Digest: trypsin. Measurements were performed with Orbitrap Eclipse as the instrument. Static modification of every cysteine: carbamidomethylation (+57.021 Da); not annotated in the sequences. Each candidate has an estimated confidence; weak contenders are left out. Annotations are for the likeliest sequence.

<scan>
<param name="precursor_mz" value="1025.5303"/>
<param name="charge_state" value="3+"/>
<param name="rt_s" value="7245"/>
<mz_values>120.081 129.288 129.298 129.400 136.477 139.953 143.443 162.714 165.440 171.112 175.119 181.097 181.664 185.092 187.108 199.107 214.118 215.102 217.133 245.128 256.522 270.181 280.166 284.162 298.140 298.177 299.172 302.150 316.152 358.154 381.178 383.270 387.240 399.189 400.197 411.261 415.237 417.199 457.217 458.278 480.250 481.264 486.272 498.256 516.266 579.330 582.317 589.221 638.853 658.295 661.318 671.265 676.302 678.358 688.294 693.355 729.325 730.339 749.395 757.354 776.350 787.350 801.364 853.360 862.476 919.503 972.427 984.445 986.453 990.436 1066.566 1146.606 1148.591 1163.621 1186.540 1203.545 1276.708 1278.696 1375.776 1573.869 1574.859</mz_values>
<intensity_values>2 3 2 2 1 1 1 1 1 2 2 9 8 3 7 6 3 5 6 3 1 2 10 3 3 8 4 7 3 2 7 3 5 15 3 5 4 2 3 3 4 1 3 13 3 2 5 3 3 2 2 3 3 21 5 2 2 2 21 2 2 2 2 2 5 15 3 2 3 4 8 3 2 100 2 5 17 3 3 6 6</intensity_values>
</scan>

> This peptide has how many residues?
29 residues.

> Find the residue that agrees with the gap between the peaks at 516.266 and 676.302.
The step is 160.036; cysteine (C) with carbamidomethylation has residue mass 160.031 and matches it.

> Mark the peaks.
175.119: y1 +R; 480.250: y4 +GFT; 678.358: y6 +PT; 749.395: y7 +A; 862.476: y8 +I; 919.503: y9 +G; 1066.566: y10 +F; 1163.621: y11 +P; 582.317: y11^2+; 1276.708: y12 +L; 638.853: y12^2+; 1375.776: y13 +V; 1573.869: y15 +PT; 215.102: b2 +DV; 316.152: b3 +T; 417.199: b4 +T; 516.266: b5 +V; 676.302: b6 +C; 990.436: b9 +AGW; 1203.545: b11 +NV; 1146.606: y11-NH3; 298.140: b3-H2O; 399.189: b4-H2O; 498.256: b5-H2O; 658.295: b6-H2O; 729.325: b7-H2O; 972.427: b9-H2O; 187.108: a2; 171.112: internal LG; 181.097: internal PT-H2O; 199.107: internal PT; 214.118: internal NV; 217.133: internal PF-CO; 245.128: internal PF; 270.181: internal VLG; 280.166: internal PTV-H2O; 298.177: internal PTV; 299.172: internal LGQ; 302.150: internal PFG; 358.154: internal GWN; 400.197: internal WNV; 411.261: internal PTVL; 415.237: internal LPFG; 457.217: internal GWNV; 486.272: internal PFGIA; 120.081: F immonium; 1574.859: y15 M+1

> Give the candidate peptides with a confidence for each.
* DVTTVCAGWNVLGQPTVLPFGIAPTGFTR, 0.99

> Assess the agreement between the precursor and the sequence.
Theory gives m/z 1025.5305; the error is then -0.1 ppm.

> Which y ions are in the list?
y1, y4, y6, y7, y8, y9, y10, y11, y12, y13 and y15.

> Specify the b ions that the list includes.
b2, b3, b4, b5, b6, b9 and b11.

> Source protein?
Putative L-lactate dehydrogenase (lldD, P9WND5), residues 85 to 113.